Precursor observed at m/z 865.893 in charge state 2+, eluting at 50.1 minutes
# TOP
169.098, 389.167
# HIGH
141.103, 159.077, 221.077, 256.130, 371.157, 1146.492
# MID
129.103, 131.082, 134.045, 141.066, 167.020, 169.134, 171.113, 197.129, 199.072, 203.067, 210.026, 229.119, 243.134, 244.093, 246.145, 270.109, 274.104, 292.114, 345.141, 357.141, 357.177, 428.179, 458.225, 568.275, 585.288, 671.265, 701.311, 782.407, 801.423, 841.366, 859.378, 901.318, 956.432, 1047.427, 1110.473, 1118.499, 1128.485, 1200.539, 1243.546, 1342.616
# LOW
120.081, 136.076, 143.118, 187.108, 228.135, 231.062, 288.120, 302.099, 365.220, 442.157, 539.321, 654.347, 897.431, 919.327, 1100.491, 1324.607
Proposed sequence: no peptide assigned
Neutral mass: 1729.771 Da

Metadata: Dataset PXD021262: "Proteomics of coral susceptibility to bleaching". Conditions of this sample: organism: Montipora capitata; material: coral tissue and skeletal matrix. Protease used: trypsin. MS2 spectra: HCD, acquired on Q Exactive.